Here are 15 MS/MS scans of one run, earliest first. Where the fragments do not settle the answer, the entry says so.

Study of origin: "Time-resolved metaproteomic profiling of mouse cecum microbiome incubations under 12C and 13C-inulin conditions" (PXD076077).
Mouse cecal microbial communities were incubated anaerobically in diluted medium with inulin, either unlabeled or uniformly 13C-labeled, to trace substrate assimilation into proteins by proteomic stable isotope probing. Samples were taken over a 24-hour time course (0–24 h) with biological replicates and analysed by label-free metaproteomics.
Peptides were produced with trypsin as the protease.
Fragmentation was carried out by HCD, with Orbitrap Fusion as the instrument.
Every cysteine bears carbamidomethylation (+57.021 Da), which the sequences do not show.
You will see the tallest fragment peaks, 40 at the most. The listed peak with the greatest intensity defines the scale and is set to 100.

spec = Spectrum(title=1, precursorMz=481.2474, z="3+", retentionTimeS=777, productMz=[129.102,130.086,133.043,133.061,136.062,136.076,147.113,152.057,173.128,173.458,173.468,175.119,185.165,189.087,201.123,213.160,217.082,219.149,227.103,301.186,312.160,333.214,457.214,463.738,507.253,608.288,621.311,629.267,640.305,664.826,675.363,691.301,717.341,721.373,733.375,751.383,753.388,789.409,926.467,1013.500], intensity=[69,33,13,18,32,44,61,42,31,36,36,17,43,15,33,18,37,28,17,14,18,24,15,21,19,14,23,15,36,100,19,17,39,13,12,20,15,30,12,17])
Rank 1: ISEVSHNVQDSVK
Conf.: 0.99
Lower-ranked matches: none
Error: -0.3 ppm; Neutral mass: 1440.720 Da
Peaks accounted for: 664.826 [y12++], 129.102 [y1-H2O+], 147.113 [y1+], 201.123 [b2+], 130.086 [y1-NH3+], 173.128 [a2+], 789.409 [y7+], 333.214 [y3+], 621.311 [y11++], 463.738 [y8++], 507.253 [y9++], 675.363 [y6+], 1013.500 [y9+], 926.467 [y8+]

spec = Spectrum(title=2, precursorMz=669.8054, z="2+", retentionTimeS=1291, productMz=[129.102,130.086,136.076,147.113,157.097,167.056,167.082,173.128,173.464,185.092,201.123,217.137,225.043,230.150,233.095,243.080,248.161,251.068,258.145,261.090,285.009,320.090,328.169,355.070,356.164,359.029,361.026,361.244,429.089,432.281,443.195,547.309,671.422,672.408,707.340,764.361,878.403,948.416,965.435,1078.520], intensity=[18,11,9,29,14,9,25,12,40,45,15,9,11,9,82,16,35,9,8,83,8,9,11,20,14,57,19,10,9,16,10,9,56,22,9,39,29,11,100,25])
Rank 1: EMISNGCDAITK
Conf.: 0.99
Lower-ranked matches: none
Error: +0.5 ppm; Neutral mass: 1337.596 Da
Peaks accounted for: 965.435 [y9+], 261.090 [b2+], 233.095 [a2+], 764.361 [y7+], 248.161 [y2+], 147.113 [y1+], 878.403 [y8+], 1078.520 [y10+], 129.102 [y1-H2O+], 243.080 [b2-H2O+], 432.281 [y4+], 201.123 [internal IS], 356.164 [b3-H2O+], 173.128 [internal IS-CO], 948.416 [y9-NH3+], 130.086 [y1-NH3+], 361.244 [y3+], 443.195 [b4-H2O+], 547.309 [y5+], 707.340 [y6+], 230.150 [y2-H2O+]

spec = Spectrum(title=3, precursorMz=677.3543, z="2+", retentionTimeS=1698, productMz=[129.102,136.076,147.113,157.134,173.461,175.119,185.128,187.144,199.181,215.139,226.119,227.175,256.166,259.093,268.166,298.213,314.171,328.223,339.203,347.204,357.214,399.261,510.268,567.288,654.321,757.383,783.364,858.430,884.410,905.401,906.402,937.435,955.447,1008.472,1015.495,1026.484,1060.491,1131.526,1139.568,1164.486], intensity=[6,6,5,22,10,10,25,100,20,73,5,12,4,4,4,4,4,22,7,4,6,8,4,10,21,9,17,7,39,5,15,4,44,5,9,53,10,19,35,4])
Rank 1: TIIAATESGYTAR
Conf.: 0.99
Lower-ranked matches: none
Error: +0.3 ppm; Neutral mass: 1352.694 Da
Peaks accounted for: 187.144 [a2+], 215.139 [b2+], 1026.484 [y10+], 955.447 [y9+], 884.410 [y8+], 1139.568 [y11+], 185.128 [internal IA], 328.223 [b3+], 157.134 [internal IA-CO], 654.321 [y6+], 199.181 [internal II-CO], 783.364 [y7+], 227.175 [internal II], 175.119 [y1+], 567.288 [y5+], 399.261 [b4+], 136.076 [immonium Y], 357.214 [internal IAAT], 1008.472 [y10-H2O+], 347.204 [y3+], 256.166 [internal IAA], 298.213 [internal IIA], 510.268 [y4+], 937.435 [y9-H2O+]

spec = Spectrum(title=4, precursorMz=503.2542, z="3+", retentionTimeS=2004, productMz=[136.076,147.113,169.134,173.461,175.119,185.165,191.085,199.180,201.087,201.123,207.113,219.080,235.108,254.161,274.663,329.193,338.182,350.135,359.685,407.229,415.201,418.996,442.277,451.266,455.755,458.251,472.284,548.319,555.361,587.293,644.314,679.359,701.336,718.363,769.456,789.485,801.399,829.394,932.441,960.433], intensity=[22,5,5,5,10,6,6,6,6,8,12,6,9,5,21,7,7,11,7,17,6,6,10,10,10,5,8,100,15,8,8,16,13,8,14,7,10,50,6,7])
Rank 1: RPGFEGGQMPLYR
Conf.: 0.99
Lower-ranked matches: none
Error: +0.4 ppm; Neutral mass: 1506.741 Da
Peaks accounted for: 548.319 [y4+], 829.394 [b8+], 136.076 [immonium Y], 274.663 [y4++], 679.359 [y5+], 701.336 [b7+], 801.399 [a8+], 451.266 [y3+], 175.119 [y1+], 587.293 [b5+], 644.314 [b6+], 960.433 [b9+], 338.182 [y2+], 415.201 [b8++], 932.441 [a9+], 458.251 [b4+], 254.161 [b2+]

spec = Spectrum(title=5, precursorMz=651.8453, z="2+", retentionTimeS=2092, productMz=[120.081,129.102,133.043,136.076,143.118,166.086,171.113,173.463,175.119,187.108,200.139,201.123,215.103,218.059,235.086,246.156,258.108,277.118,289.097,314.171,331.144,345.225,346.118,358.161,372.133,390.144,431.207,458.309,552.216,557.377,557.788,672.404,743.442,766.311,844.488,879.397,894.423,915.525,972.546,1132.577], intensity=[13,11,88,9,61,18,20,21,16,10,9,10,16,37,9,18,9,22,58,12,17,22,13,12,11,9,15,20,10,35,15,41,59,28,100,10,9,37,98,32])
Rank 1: GICGATADVIVAR
Conf.: 0.99
Lower-ranked matches: none
Error: -0.1 ppm; Neutral mass: 1301.676 Da
Peaks accounted for: 844.488 [y8+], 972.546 [y10+], 133.043 [immonium C(cam)], 143.118 [a2+], 743.442 [y7+], 289.097 [internal CGA], 672.404 [y6+], 915.525 [y9+], 218.059 [internal CG], 557.377 [y5+], 1132.577 [y11+], 345.225 [y3+], 458.309 [y4+], 171.113 [b2+], 246.156 [y2+], 331.144 [b3+], 215.103 [internal DV], 175.119 [y1+], 557.788 [y11-H2O++], 187.108 [internal DV-CO], 390.144 [internal CGAT]

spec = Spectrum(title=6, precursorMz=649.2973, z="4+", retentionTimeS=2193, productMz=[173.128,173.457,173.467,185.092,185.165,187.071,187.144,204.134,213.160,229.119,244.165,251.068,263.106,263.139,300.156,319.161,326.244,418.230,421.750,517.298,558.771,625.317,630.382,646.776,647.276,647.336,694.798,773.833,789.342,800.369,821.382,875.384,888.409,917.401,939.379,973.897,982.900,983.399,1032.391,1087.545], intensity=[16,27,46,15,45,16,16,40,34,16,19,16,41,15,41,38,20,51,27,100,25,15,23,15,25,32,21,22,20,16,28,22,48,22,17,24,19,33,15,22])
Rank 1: YDSTHGTFNHEVSATDDSIVVDGK
Conf.: 0.90
Lower-ranked matches: none
Error: +1.2 ppm; Neutral mass: 2593.160 Da
Peaks accounted for: 517.298 [y5+], 418.230 [y4+], 204.134 [y2+], 319.161 [y3+], 983.399 [b18++ isotope], 973.897 [b18-H2O++], 630.382 [y6+], 773.833 [b14++], 694.798 [b12++], 982.900 [b18++], 939.379 [b17++]

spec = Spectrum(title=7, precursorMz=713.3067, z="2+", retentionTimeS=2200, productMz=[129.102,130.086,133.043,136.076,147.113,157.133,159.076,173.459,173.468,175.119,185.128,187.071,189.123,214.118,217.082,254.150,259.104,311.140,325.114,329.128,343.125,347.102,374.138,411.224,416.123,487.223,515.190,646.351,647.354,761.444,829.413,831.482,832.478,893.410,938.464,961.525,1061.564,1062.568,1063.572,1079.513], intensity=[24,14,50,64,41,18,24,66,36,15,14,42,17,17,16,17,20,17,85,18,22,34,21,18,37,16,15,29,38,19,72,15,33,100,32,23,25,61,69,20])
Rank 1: DACSVPM(ox)EIMEK
Conf.: 0.45
Lower-ranked matches: DACSVPMEIM(ox)EK (0.45)
Neutral mass: 1424.599 Da
Peaks accounted for, taking the likeliest candidate: 893.410 [y7+], 829.413 [y7-CH4SO+], 133.043 [immonium C(cam)], 187.071 [b2+], 147.113 [y1+], 416.123 [b4-H2O+], 347.102 [b3+], 159.076 [a2+], 129.102 [y1-H2O+], 374.138 [internal PM(ox)E], 1079.513 [y9+], 487.223 [internal PM(ox)EI], 515.190 [b5-H2O+], 130.086 [y1-NH3+]

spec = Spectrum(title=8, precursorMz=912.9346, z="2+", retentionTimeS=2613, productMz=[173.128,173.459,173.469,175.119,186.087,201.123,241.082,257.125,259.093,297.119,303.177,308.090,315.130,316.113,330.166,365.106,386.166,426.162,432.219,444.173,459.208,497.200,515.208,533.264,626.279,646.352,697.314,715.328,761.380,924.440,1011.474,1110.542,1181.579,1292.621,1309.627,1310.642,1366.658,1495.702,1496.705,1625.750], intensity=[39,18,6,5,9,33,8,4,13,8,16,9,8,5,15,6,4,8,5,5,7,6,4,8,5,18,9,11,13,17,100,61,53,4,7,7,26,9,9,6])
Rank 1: SLDEGQAVTYDLTEGAR
Conf.: 0.70
Lower-ranked matches: SLEDGQAVTYDLTEGAR (0.25)
Neutral mass: 1823.855 Da
Peaks accounted for, taking the likeliest candidate: 173.128 [a2+], 201.123 [b2+], 646.352 [y6+], 924.440 [y8+], 303.177 [y3+], 330.166 [internal DLT], 761.380 [y7+], 315.130 [internal EGQ], 297.119 [internal EGQ-H2O], 533.264 [y5+], 459.208 [internal DLTE], 175.119 [y1+], 432.219 [y4+], 386.166 [internal EGQA], 257.125 [internal GQA]

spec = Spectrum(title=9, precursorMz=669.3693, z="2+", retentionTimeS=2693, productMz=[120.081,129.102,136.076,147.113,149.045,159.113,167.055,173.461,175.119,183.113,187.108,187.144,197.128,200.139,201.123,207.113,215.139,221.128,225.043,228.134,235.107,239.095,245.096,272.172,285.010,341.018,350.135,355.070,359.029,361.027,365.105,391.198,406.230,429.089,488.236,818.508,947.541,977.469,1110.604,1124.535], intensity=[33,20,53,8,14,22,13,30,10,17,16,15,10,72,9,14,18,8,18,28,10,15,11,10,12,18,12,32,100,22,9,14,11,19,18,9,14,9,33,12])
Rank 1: NLYETVIVTSAK
Conf.: 0.90
Lower-ranked matches: none
Error: +0.2 ppm; Neutral mass: 1336.724 Da
Peaks accounted for: 200.139 [a2+], 136.076 [immonium Y], 1110.604 [y10+], 228.134 [b2+], 129.102 [y1-H2O+], 391.198 [b3+], 947.541 [y9+], 406.230 [y4+], 201.123 [y2-NH3+], 147.113 [y1+]

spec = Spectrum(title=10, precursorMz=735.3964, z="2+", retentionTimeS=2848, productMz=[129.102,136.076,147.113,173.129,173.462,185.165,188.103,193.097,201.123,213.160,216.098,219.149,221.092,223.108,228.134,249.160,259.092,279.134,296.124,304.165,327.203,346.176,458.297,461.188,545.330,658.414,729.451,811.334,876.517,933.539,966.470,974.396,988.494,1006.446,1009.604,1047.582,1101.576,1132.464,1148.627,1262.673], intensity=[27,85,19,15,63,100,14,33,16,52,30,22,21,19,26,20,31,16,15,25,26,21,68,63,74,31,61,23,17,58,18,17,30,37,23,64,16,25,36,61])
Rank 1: LKELGLQLNPSEE
Conf.: 0.60
Lower-ranked matches: none
Neutral mass: 1468.778 Da
Peaks accounted for: 545.330 [b10-NH3++], 461.188 [y4+], 259.092 [y2-H2O+], 1009.604 [b9+]

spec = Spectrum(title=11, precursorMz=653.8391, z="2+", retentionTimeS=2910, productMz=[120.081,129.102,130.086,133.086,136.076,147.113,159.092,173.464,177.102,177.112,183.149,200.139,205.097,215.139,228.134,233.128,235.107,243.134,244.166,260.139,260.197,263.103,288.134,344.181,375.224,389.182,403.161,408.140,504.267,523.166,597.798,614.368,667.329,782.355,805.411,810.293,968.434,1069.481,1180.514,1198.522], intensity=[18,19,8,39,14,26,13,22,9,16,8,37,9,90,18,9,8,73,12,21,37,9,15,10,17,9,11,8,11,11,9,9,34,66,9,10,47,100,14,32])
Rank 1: IPYQVIAEMDK
Conf.: 0.60
Lower-ranked matches: none
Neutral mass: 1305.664 Da
Peaks accounted for: 147.113 [y1+], 129.102 [y1-H2O+], 288.134 [y5-H2O++], 136.076 [immonium Y], 805.411 [y7+], 130.086 [y1-NH3+], 183.149 [a2+]

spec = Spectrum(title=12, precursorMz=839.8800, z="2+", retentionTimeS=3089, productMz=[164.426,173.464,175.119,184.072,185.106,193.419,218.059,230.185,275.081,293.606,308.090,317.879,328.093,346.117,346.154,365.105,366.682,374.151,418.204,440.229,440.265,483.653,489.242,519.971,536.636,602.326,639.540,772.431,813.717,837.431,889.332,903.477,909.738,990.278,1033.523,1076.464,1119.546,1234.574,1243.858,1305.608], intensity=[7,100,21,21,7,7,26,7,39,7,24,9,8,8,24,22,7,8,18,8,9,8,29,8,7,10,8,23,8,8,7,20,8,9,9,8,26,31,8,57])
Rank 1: GCGVSDAEMGILAGADR
Conf.: 0.99
Lower-ranked matches: none
Error: +0.2 ppm; Neutral mass: 1677.745 Da
Peaks accounted for: 1305.608 [y13+], 275.081 [b3+], 489.242 [y5+], 218.059 [b2+], 346.154 [a4+], 772.431 [y8+], 175.119 [y1+], 903.477 [y9+], 418.204 [y4+], 602.326 [y6+], 374.151 [b4+]

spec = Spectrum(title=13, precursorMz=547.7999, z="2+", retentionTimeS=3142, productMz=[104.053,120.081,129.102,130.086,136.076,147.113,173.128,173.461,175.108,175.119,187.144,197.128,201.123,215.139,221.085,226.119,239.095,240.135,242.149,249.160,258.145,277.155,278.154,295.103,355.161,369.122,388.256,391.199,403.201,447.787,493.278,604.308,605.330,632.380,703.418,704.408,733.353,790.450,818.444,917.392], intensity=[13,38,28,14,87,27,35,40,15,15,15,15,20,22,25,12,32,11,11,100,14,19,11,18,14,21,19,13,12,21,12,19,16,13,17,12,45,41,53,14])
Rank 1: YINVIDVMK
Conf.: 0.99
Lower-ranked matches: none
Error: +1.0 ppm; Neutral mass: 1093.585 Da
Peaks accounted for: 249.160 [a2+], 136.076 [immonium Y], 818.444 [y7+], 129.102 [y1-H2O+], 147.113 [y1+], 277.155 [b2+], 605.330 [y5+], 130.086 [y1-NH3+], 104.053 [immonium M], 391.199 [b3+], 704.408 [y6+], 278.154 [y2+]

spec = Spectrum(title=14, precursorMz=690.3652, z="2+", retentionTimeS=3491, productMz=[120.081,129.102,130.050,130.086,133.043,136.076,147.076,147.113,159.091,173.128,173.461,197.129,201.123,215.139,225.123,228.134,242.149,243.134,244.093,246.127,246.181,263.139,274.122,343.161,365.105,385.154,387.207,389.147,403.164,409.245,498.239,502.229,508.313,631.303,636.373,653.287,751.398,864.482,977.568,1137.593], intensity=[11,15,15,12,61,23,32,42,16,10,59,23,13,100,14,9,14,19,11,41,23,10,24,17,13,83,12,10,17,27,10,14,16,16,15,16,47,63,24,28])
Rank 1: EICLLDQVYVK
Conf.: 0.60
Lower-ranked matches: EICLIDQVYVK (0.35)
Neutral mass: 1378.716 Da
Peaks accounted for, taking the likeliest candidate: 215.139 [a2+], 385.154 [b3-H2O+], 864.482 [y7+], 133.043 [immonium C(cam)], 751.398 [y6+], 147.113 [y1+], 246.127 [internal IC-CO], 1137.593 [y9+], 409.245 [y3+], 274.122 [internal IC], 977.568 [y8+], 136.076 [immonium Y], 246.181 [y2+], 243.134 [b2+], 343.161 [internal DQV], 403.164 [b3+], 508.313 [y4+], 129.102 [y1-H2O+], 636.373 [y5+], 225.123 [b2-H2O+], 502.229 [internal CLLD], 387.207 [internal ICL], 130.086 [y1-NH3+], 244.093 [internal DQ], 263.139 [internal VY], 498.239 [b4-H2O+], 228.134 [internal QV]

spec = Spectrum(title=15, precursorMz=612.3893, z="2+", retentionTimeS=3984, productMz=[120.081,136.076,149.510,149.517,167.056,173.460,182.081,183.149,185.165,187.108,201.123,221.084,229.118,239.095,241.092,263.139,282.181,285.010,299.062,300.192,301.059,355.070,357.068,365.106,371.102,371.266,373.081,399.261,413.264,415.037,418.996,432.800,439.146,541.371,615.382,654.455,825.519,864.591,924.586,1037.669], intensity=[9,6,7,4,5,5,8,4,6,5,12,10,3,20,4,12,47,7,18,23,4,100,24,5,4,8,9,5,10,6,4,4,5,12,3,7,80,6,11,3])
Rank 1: VSIVPLEVIVR
Conf.: 0.90
Lower-ranked matches: none
Error: -0.7 ppm; Neutral mass: 1222.764 Da
Peaks accounted for: 825.519 [y7+], 282.181 [b3-H2O+], 300.192 [b3+], 924.586 [y8+], 413.264 [y7++], 371.266 [a4+], 399.261 [b4+], 187.108 [b2+], 1037.669 [y9+], 615.382 [y5+]